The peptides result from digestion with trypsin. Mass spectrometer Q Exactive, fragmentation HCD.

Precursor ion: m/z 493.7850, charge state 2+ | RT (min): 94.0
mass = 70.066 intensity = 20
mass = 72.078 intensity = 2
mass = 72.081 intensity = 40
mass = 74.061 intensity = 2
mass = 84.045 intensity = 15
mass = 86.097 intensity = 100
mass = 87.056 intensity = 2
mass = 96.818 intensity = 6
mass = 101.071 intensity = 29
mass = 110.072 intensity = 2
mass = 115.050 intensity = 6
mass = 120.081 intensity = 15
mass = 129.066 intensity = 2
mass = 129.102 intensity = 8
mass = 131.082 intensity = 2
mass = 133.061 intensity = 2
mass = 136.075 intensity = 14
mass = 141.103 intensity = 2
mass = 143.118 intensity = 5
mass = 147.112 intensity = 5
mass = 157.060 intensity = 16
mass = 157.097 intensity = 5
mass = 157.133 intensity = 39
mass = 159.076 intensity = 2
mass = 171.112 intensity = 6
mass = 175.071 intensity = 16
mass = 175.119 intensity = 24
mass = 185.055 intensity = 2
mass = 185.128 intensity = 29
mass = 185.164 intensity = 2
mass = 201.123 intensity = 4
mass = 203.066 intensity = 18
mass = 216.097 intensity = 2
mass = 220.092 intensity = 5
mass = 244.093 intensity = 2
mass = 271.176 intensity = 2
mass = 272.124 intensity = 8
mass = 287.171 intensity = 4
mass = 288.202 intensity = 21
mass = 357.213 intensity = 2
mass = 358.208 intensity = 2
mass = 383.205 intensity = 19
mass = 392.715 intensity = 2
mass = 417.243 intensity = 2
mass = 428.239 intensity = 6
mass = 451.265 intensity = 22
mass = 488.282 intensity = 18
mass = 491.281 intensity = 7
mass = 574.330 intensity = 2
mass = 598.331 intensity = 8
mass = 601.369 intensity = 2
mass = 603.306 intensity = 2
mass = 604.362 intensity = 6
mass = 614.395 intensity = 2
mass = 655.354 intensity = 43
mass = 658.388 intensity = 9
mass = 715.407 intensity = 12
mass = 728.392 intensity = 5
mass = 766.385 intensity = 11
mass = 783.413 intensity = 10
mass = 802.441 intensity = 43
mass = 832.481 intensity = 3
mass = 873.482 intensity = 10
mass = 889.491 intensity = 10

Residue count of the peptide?
It has 10 residues.

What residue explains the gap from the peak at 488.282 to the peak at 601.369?
The step is 113.087; leucine or isoleucine (L/I) has residue mass 113.084 and matches it.

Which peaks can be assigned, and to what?
175.119 y1+ +R; 288.202 y2+ +L; 417.243 y3+ +E; 488.282 y4+ +A; 601.369 y5+ +I; 658.388 y6+ +G; 715.407 y7+ +G; 358.208 y7++; 802.441 y8+ +S; 873.482 y9+ +A; 185.128 b2+ +LA; 271.176 y2-NH3+; 392.715 y8-H2O++; 428.239 y9-H2O++; 157.133 a2+; 87.056 int(GG-CO); 115.050 int(GG); 131.082 int(AS-CO); 143.118 int(GI-CO); 159.076 int(AS); 171.112 int(GI); 216.097 int(ASG); 84.045 Imm-E-H2O; 86.097 Imm-L/I

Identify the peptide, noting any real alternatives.
LASGGIAELR, probability 99%
Likely also present: SDQGFYIR, 2+, precursor 493.24. Ions: 203.066 b2+; 451.265 y3+; 598.331 y4+; 655.354 y5+; 783.413 y6+